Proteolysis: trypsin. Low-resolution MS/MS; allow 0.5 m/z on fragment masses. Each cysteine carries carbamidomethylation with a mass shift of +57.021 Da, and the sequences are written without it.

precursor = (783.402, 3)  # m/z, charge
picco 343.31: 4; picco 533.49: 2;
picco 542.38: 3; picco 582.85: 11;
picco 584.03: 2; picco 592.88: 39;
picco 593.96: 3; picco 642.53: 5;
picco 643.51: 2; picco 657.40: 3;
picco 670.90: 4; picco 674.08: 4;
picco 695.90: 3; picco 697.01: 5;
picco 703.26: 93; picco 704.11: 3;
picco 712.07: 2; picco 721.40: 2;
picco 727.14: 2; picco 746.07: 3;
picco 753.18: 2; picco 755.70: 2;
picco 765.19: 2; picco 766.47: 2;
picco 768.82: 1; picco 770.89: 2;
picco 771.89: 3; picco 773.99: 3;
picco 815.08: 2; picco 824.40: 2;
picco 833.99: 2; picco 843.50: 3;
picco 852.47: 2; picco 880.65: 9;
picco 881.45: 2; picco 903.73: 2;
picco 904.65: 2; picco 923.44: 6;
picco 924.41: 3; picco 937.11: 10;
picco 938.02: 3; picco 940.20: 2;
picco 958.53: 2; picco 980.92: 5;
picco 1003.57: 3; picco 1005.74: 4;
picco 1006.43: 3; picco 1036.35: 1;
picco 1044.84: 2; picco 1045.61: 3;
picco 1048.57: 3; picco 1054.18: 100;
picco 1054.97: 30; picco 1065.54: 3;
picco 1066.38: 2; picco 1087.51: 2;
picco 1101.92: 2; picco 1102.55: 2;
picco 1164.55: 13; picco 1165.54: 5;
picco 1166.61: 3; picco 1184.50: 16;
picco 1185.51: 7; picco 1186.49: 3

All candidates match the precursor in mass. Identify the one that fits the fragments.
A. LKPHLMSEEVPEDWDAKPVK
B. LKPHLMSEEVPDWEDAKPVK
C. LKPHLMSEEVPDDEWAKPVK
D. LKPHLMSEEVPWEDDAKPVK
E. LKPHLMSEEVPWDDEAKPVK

Best fit: A
For the b and y ions, the match counts are 24 for A, 20 for B, 20 for C, 20 for D and 19 for E.

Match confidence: 0.99
Fragment annotation:
mz,ion
343.31,y3
542.38,y5
582.85,b10++
592.88,y10++
642.53,y11++
657.40,y6
703.26,y18+++
815.08,y14++
843.50,y7
880.65,y15++
937.11,y16++
958.53,y8
1003.57,b17++
1005.74,y17++
1048.57,b9-NH3
1054.18,y18++
1065.54,b9
1066.38,b9 iso1
1164.55,b10
1165.54,b10 iso1
1184.50,y10
1185.51,y10 iso1